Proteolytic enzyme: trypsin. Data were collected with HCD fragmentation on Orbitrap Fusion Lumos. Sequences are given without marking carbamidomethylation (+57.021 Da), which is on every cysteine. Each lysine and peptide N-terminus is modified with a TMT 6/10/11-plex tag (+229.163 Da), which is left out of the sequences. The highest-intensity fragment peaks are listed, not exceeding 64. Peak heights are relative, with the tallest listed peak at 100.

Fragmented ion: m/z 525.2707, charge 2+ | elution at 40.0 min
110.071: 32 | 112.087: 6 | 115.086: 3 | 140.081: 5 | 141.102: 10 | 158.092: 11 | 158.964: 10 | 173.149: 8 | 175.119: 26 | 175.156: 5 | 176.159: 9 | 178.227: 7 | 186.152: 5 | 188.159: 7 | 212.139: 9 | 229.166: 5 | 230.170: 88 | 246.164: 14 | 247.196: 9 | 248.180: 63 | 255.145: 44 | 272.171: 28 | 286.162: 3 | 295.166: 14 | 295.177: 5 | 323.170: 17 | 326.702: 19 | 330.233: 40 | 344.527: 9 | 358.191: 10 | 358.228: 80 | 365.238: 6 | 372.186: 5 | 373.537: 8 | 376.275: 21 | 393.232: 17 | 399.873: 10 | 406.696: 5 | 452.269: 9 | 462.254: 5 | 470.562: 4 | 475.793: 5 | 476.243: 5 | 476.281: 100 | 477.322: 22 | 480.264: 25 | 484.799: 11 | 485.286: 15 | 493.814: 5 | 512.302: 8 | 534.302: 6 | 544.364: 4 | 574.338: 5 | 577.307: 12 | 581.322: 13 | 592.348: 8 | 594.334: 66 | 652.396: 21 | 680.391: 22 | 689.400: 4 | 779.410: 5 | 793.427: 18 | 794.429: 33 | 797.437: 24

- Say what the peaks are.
  112.087 -> imm(R-NH3) | 158.092 -> y1-NH3+ | 175.119 -> y1+ | 230.170 -> intact tag | 255.145 -> y2-NH3+ | 272.171 -> y2+ | 330.233 -> a1+ | 358.228 -> b1+ | 476.281 -> prec-H3PO4++ | 512.302 -> b3+ | 581.322 -> b4-H3PO4+ | 594.334 -> y6-H3PO4+ | 680.391 -> b5-H3PO4+

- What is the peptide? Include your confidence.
  QPGS(ph)VPR [98%]

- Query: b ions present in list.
  b1 and b3.

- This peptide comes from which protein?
  Disintegrin and metalloproteinase domain-containing protein 9 (ADAM9, Q13443), residues 749 to 755.

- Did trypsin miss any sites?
  Missed sites: 0.

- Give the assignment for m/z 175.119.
  That peak, m/z 175.119, is y1+: the last residue (R), charge 1+.